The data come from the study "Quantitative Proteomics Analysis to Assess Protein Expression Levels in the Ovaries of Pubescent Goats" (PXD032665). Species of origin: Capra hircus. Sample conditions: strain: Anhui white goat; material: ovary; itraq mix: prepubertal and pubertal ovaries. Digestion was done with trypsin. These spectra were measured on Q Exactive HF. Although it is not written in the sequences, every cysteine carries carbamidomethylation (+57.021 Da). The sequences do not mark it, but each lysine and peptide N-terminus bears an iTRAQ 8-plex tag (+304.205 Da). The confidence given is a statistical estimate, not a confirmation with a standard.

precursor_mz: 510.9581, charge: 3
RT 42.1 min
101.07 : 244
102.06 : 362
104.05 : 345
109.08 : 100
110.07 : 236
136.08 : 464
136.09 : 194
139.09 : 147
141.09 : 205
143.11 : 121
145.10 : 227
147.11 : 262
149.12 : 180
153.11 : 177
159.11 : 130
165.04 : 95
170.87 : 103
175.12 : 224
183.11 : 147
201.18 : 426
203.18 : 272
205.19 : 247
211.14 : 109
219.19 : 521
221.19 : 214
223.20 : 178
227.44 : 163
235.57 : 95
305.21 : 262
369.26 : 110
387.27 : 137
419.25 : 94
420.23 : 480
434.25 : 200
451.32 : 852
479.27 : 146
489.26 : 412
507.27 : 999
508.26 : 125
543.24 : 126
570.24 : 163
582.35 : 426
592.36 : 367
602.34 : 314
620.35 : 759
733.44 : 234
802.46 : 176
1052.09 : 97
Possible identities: {"DSILSEMK": "99%"}
Mods: only the fixed ones | Matched intensity: 48% | Order not shown by the fragments: S5-E6
Fragment annotation:
101.07 : 244 (unassigned)
102.06 : 362 (imm(E))
104.05 : 345 (imm(M))
109.08 : 100 (unassigned)
110.07 : 236 (unassigned)
136.08 : 464 (unassigned)
136.09 : 194 (unassigned)
139.09 : 147 (unassigned)
141.09 : 205 (unassigned)
143.11 : 121 (unassigned)
145.10 : 227 (unassigned)
147.11 : 262 (unassigned)
149.12 : 180 (unassigned)
153.11 : 177 (unassigned)
159.11 : 130 (unassigned)
165.04 : 95 (unassigned)
170.87 : 103 (unassigned)
175.12 : 224 (unassigned)
183.11 : 147 (unassigned)
201.18 : 426 (unassigned)
203.18 : 272 (unassigned)
205.19 : 247 (unassigned)
211.14 : 109 (unassigned)
219.19 : 521 (unassigned)
221.19 : 214 (unassigned)
223.20 : 178 (unassigned)
227.44 : 163 (unassigned)
235.57 : 95 (unassigned)
305.21 : 262 (tag ion)
369.26 : 110 (unassigned)
387.27 : 137 (unassigned)
419.25 : 94 (unassigned)
420.23 : 480 (b1)
434.25 : 200 (unassigned)
451.32 : 852 (y1)
479.27 : 146 (a2)
489.26 : 412 (b2-H2O)
507.27 : 999 (b2)
508.26 : 125 (unassigned)
543.24 : 126 (unassigned)
570.24 : 163 (unassigned)
582.35 : 426 (y2)
592.36 : 367 (a3)
602.34 : 314 (b3-H2O)
620.35 : 759 (b3)
733.44 : 234 (b4)
802.46 : 176 (b5-H2O)
1052.09 : 97 (unassigned)